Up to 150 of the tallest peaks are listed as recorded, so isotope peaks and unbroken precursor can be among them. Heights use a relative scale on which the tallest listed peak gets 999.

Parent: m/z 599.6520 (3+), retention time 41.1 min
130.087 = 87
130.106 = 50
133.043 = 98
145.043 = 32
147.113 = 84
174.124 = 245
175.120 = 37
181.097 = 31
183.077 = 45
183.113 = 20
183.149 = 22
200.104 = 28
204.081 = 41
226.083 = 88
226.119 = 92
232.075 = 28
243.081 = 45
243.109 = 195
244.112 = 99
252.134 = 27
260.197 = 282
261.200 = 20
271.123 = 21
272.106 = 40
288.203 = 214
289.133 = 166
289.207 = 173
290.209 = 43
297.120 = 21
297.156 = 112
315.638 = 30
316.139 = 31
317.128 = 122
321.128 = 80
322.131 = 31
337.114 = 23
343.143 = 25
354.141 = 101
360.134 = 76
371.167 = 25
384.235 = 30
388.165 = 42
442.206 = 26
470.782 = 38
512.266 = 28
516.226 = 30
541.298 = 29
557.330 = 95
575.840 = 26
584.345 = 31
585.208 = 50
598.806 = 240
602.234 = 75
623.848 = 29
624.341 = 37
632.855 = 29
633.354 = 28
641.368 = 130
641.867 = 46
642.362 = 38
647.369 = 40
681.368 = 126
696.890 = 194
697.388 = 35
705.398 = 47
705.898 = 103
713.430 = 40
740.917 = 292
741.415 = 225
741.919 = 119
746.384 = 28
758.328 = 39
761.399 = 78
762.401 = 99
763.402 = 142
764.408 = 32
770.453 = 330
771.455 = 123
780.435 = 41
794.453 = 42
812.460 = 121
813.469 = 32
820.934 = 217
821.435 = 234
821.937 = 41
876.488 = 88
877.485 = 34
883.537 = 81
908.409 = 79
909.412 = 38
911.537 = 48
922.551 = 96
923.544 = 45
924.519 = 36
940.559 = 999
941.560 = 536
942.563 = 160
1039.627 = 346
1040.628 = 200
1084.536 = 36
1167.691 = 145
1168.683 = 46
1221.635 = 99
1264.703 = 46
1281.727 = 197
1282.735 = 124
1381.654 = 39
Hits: {"(cam)-VC(cam)AQNQVGIGRPAELK": 0.85}
Formula: C75H129N25O24S
Calculated mass: 1795.9363 Da
Intensity explained: 64%
Protein: Titin (Ttn, A2ASS6)
Order taken from the database: P12-E14
Annotation:
  940.559 y9+
  941.560 y9+ iso1
  1039.627 y10+
  770.453 y7+
  740.917 y14++
  260.197 y2+
  821.435 y15++ iso1
  741.415 y14++ iso1
  820.934 y15++
  1040.628 y10+ iso1
  1281.727 y12+
  243.109 int QN
  696.890 y13-NH3++
  289.133 a2+
  942.563 y9+ iso2
  1167.691 y11+
  641.368 y12++
  1282.735 y12+ iso1
  771.455 y7+ iso1
  317.128 b2+
  741.919 y14++ iso2
  133.043 immonium C(cam)
  922.551 y9-H2O+
  557.330 y5+
  130.087 y1-NH3+
  147.113 y1+
  883.537 y8+
  360.134 int C(cam)AQ
  705.398 y13++
  641.867 y12++ iso1
  1264.703 y12-NH3+
  388.165 b3+
  204.081 int C(cam)A-CO
  821.937 y15++ iso2
  713.430 y6+
  758.328 b6+
  470.782 y9++
  697.388 y13-NH3++ iso1
  584.345 y11++
  516.226 b4+
  384.235 int GIGR
  632.855 y12-NH3++
  200.104 int AQ
  633.354 y12-NH3++ iso1
  232.075 int C(cam)A
  575.840 y11-NH3++
  442.206 int AQNQ
  371.167 int QNQ
  261.200 y2+ iso1

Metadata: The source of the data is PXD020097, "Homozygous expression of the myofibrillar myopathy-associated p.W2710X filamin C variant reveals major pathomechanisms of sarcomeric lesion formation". Biological source: Mus musculus. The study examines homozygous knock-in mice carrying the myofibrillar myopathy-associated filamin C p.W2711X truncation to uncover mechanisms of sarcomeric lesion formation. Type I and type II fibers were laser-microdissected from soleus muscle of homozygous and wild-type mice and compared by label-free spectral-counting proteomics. The sample: material: soleus muscle fiber sarcoplasm, laser-microdissected; extract: tryptic digest. The proteins were cleaved with trypsin. Instrument: Q Exactive.